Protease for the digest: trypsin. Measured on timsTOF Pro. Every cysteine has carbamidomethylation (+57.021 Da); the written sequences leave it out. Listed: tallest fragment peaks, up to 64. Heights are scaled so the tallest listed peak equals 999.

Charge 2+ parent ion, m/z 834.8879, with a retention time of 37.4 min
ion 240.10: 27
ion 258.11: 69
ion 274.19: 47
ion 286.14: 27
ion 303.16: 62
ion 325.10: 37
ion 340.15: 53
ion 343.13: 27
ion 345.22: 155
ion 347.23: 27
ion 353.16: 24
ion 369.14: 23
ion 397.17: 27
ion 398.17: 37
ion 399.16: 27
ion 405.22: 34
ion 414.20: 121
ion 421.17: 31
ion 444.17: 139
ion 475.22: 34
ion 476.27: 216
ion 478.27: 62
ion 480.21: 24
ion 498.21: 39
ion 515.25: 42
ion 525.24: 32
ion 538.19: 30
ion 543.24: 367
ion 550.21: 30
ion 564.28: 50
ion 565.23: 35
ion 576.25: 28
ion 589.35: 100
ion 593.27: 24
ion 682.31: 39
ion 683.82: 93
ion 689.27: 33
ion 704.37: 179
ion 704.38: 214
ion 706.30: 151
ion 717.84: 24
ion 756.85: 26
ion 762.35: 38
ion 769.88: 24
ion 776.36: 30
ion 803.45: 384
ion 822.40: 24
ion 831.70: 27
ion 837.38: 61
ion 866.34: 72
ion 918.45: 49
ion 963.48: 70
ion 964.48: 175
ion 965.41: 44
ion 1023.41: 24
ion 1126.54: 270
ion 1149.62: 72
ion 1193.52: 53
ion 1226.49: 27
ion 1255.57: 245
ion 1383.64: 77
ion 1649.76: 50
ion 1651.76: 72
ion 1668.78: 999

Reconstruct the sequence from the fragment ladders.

Precursor: m/z 834.8879; charge: 2+; neutral mass: 1667.761 Da.

y ladder as read from the C-terminus, with water plus a proton (19.018) as the base:
y2 274.19: +255.17 = a gap (could be R + V, in either order)
y3 345.22: +71.03 = A
y4 476.27: +131.05 = M
y5 589.35: +113.08 = L/I
y6 704.38: +115.03 = D
y7 803.45: +99.07 = V
y8 963.48: +160.03 = C(+57.02)
y9 1126.54: +163.06 = Y
y10 1255.57: +129.03 = E
y11 1383.64: +128.07 = Q
Remaining mass between the last y ion and MH+: 285.13 = a gap (could be E + R, or V + W, in either order)

b ladder, read from the N-terminal end, beginning with a proton (1.007):
b 286.14: +285.13 = a gap (could be E + R, or V + W, in either order)
b 414.20: +128.06 = Q
b 543.24: +129.04 = E
b 706.30: +163.06 = Y
b 866.34: +160.04 = C(+57.02)
b 965.41: +99.07 = V
b 1193.52: +228.11 = a gap (could be D + L/I, or E + V, or M + P, in either order)

From these steps alone: [285.13 Da]QEYCVDLMA[255.17 Da]. L = Leu or Ile.

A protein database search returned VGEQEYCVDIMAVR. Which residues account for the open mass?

VGE weighs 285.132, for the gap of 285.13.
VR weighs 255.170, for the gap of 255.17.
The whole peptide comes to 1667.765 Da, against 1667.761 measured.

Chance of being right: 99%
Ion assignments:
- 258.11: int(EQ)
- 274.19: y2
- 286.14: b3
- 345.22: y3
- 397.17: b4-NH3
- 414.20: b4
- 444.17: int(GEQE)
- 476.27: y4
- 525.24: b5-H2O
- 543.24: b5
- 589.35: y5
- 683.82: y11-NH3(2+)
- 689.27: b6-NH3
- 704.38: y6
- 706.30: b6
- 756.85: y12(2+)
- 776.36: y13-H2O(2+)
- 803.45: y7
- 866.34: b7
- 963.48: y8
- 965.41: b8
- 1126.54: y9
- 1193.52: b10
- 1255.57: y10
- 1383.64: y11
- 1668.78: precursor